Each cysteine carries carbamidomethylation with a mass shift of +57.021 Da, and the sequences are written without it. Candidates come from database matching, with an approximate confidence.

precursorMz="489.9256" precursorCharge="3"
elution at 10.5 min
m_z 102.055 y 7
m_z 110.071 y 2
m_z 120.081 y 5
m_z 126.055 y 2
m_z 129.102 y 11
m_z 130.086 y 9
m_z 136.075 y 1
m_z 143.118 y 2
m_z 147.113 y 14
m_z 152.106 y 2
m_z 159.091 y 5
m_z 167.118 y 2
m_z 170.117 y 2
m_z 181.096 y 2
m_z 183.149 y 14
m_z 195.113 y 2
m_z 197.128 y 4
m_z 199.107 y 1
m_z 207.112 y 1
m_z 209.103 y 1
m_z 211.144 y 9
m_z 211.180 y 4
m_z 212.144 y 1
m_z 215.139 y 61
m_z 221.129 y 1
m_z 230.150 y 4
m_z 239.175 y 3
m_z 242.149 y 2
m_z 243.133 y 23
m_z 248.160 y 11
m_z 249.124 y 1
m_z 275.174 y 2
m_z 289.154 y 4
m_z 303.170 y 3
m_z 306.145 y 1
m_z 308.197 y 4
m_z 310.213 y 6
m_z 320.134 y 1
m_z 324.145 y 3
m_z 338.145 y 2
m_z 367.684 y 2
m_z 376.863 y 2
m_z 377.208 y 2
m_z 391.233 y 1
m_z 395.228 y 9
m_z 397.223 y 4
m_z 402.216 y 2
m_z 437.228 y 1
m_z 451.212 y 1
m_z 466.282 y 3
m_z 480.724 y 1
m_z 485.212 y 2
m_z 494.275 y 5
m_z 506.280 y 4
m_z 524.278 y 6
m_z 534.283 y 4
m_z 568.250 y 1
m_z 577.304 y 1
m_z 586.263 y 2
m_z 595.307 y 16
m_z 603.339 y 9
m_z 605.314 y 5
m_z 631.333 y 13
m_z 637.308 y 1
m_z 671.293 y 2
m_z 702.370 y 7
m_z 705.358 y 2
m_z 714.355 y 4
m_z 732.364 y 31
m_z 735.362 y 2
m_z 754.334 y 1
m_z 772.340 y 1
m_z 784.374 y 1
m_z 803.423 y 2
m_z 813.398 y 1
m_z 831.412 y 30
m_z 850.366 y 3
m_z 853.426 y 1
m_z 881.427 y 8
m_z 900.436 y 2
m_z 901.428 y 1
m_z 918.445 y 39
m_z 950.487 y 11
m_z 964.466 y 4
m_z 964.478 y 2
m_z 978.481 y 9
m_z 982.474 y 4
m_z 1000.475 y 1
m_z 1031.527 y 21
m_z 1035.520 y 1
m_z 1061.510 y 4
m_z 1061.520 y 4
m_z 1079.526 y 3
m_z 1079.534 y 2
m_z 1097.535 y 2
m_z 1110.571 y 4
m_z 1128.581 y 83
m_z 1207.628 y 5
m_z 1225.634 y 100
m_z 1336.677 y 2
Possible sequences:
#1 LEPPLWHAEFTK: 99%
Modified residues: none | Calculated monoisotopic mass: 1466.7558 Da | Precursor mass error: -0.6 ppm | Intensity explained: 76% | Bond coverage: 9 of 11 | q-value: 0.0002 | Residues the ladder does not order: L1-E2, A8-E9
Fragment assignments: 102.055 (imm E), 110.071 (imm H), 120.081 (imm F), 129.102 (y1-H2O), 130.086 (y1-NH3), 147.113 (y1), 159.091 (imm W), 167.118 (PP-CO internal), 183.149 (PL-CO internal), 195.113 (PP internal), 209.103 (HA internal), 211.144 (PL internal), 215.139 (a2), 221.129 (FT-CO internal), 230.150 (y2-H2O), 243.133 (b2), 248.160 (y2), 249.124 (FT internal), 289.154 (y5-H2O 2+), 308.197 (PPL internal), 320.134 (HAE-H2O internal), 324.145 (WH internal), 338.145 (HAE internal), 376.863 (y9 3+), 395.228 (y3), 397.223 (PLW internal), 437.228 (LWH internal), 451.212 (y7-NH3 2+), 485.212 (HAEF internal), 494.275 (PPLW internal), 534.283 (PLWH internal), 595.307 (y5), 605.314 (PLWHA internal), 631.333 (PPLWH internal), 702.370 (PPLWHA internal), 714.355 (y6-H2O), 732.364 (y6), 900.436 (y7-H2O), 918.445 (y7), 1031.527 (y8), 1110.571 (y9-H2O), 1128.581 (y9), 1207.628 (y10-H2O), 1225.634 (y10), 1336.677 (y11-H2O)

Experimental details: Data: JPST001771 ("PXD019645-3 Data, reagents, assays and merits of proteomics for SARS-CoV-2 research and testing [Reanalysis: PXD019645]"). Experimental condition: material: cells. Protease used: trypsin. Instrument | Orbitrap Fusion Lumos.